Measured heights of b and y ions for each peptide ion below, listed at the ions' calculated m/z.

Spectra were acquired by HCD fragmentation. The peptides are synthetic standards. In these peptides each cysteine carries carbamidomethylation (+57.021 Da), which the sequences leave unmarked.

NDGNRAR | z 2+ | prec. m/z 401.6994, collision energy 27
[175.119,10] y1;
[230.077,4] b2;
[246.156,3] y2;
[287.164,100] y5++;
[344.678,3] y6++;
[557.243,2] b5;
[573.322,1] y5;
[628.280,3] b6

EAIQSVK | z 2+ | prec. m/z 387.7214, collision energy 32
[147.113,100] y1;
[201.087,8] b2;
[246.181,22] y2;
[287.682,8] y5++;
[333.213,81] y3;
[461.272,72] y4;
[574.356,43] y5;
[645.393,8] y6

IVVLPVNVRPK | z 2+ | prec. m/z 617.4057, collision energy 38
[147.113,2] y1;
[213.160,100] b2;
[244.166,3] y2;
[312.228,33] b3;
[400.267,3] y3;
[405.253,19] y7++;
[461.795,3] y8++;
[499.335,3] y4;
[613.378,14] y5;
[712.446,9] y6;
[809.499,82] y7;
[922.583,15] y8;
[1021.652,21] y9;
[1120.720,2] y10

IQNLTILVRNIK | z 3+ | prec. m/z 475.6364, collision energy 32
[147.113,20] y1;
[242.150,36] b2;
[260.197,5] y2;
[356.193,15] b3;
[371.750,13] y6++;
[374.240,6] y3;
[428.292,23] y7++;
[478.816,48] y8++;
[530.341,28] y4;
[535.358,26] y9++;
[592.380,72] y10++;
[629.409,48] y5;
[639.898,5] b11++;
[656.409,40] y11++;
[742.493,100] y6;
[855.577,66] y7;
[956.625,99] y8;
[1069.709,16] y9;
[1165.705,3] b10;
[1183.752,3] y10

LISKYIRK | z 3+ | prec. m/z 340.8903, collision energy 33
[147.113,8] y1;
[290.184,3] y4++;
[303.214,4] y2;
[354.232,13] y5++;
[397.748,17] y6++;
[416.298,18] y3;
[454.290,4] y7++;
[579.361,100] y4;
[707.456,14] y5;
[794.488,32] y6

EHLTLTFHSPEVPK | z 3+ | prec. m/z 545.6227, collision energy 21
[147.113,2] y1;
[244.166,23] y2;
[267.109,35] b2;
[328.684,1] y6++;
[343.234,6] y3;
[380.193,11] b3;
[397.214,15] y7++;
[470.748,5] y8++;
[481.241,12] b4;
[490.253,19] b8++;
[521.272,11] y9++;
[533.769,20] b9++;
[569.329,19] y5;
[577.814,10] y10++;
[594.325,2] b5;
[628.338,45] y11++;
[646.817,15] b11++;
[656.361,20] y6;
[684.880,100] y12++;
[695.372,3] b6;
[696.351,23] b12++;
[744.878,1] b13++;
[793.420,5] y7;
[842.441,2] b7;
[940.489,1] y8

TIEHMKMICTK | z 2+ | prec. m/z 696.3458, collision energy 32
[147.113,67] y1;
[215.139,53] b2;
[248.160,53] y2;
[408.191,93] y3;
[481.241,53] b4;
[521.275,33] y4;
[524.759,100] y8++;
[572.769,7] b9++;
[589.280,87] y9++;
[612.281,27] b5;
[645.822,27] y10++;
[652.316,53] y5;
[740.376,20] b6;
[780.411,73] y6;
[871.416,27] b7;
[911.451,100] y7;
[984.501,40] b8;
[1048.510,47] y8;
[1144.531,13] b9;
[1177.553,47] y9

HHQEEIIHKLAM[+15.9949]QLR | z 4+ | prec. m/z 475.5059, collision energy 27
[138.066,1] b2++;
[175.119,2] y1;
[202.095,2] b3++;
[266.617,18] b4++;
[275.125,23] b2;
[288.203,5] y2;
[331.138,51] b5++;
[338.196,9] y8+++;
[375.890,19] y9+++;
[384.868,7] b9+++;
[387.680,13] b6++;
[403.184,5] b3;
[413.585,13] y10+++;
[416.262,8] y3;
[422.563,5] b10+++;
[438.260,16] y7++;
[444.222,2] b7++;
[446.242,2] b11+++;
[456.599,5] y11+++;
[506.790,100] y8++;
[532.226,14] b4;
[542.299,2] y13+++;
[563.332,77] y9++;
[576.799,5] b9++;
[587.986,37] y14+++;
[619.874,30] y10++;
[634.334,14] y5;
[661.269,54] b5;
[684.395,16] y11++;
[742.377,2] b12++;
[747.418,20] y6;
[748.916,2] y12++;
[774.353,30] b6;
[875.513,14] y7;
[887.437,4] b7

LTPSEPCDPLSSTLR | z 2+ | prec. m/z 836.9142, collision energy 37
[175.119,6] y1;
[215.139,4] b2;
[288.203,2] y2;
[387.229,1] y7++;
[389.251,2] y3;
[476.283,4] y4;
[563.315,8] y5;
[573.285,14] y10++;
[676.399,2] y6;
[729.848,2] y13++;
[773.452,100] y7;
[888.479,9] y8;
[1048.509,9] y9;
[1145.562,60] y10;
[1274.604,5] y11;
[1361.637,7] y12;
[1458.689,5] y13

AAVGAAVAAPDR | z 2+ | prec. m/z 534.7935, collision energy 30
[143.081,18] b2;
[175.119,7] y1;
[242.150,15] b3;
[299.171,28] b4;
[370.208,17] b5;
[387.199,17] y3;
[441.246,28] b6;
[458.236,30] y4;
[463.756,4] y10++;
[529.273,100] y5;
[540.314,7] b7;
[628.341,64] y6;
[699.378,67] y7;
[770.416,24] y8;
[827.437,86] y9;
[926.505,13] y10

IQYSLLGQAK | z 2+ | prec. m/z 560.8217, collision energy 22
[147.113,2] y1;
[218.150,3] y2;
[242.150,100] b2;
[346.208,1] y3;
[403.230,16] y4;
[405.213,11] b3;
[440.250,2] y8++;
[492.245,3] b4;
[504.280,17] y9++;
[516.314,12] y5;
[605.329,3] b5;
[629.398,6] y6;
[716.430,21] y7;
[718.413,3] b6;
[879.493,98] y8;
[1007.552,4] y9

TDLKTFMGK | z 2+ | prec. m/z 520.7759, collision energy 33
[147.113,33] y1;
[204.134,62] y2;
[217.082,69] b2;
[330.166,8] b3;
[335.175,32] y3;
[356.197,12] y6++;
[412.739,69] y7++;
[458.261,6] b4;
[470.252,30] y8++;
[482.243,26] y4;
[559.309,7] b5;
[583.291,100] y5;
[706.377,8] b6;
[711.386,65] y6;
[824.470,40] y7;
[837.417,5] b7;
[894.439,3] b8;
[939.497,9] y8

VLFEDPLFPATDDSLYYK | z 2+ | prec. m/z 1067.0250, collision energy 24
[147.113,3] y1;
[213.160,8] b2;
[310.176,4] y2;
[360.228,7] b3;
[473.239,5] y3;
[489.271,6] b4;
[604.298,17] b5;
[660.311,2] y11++;
[673.356,2] y5;
[701.350,3] b6;
[765.380,13] y13++;
[814.435,13] b7;
[822.893,3] y14++;
[903.409,3] y7;
[960.949,7] y16++;
[961.503,33] b8;
[1004.457,5] y8;
[1058.556,8] b9;
[1075.494,2] y9;
[1172.547,100] y10;
[1319.615,18] y11;
[1432.699,5] y12;
[1529.752,38] y13;
[1644.779,9] y14;
[1773.822,4] y15

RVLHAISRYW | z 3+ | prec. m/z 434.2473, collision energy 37
[205.097,6] y1;
[253.664,47] b4++;
[256.177,15] b2;
[289.182,9] b5++;
[368.160,8] y2;
[369.261,100] b3;
[466.741,1] y7++;
[467.291,2] b8++;
[506.320,27] b4;
[524.262,3] y3;
[577.357,9] b5;
[611.294,40] y4;
[724.378,39] y5;
[795.415,38] y6;
[932.474,3] y7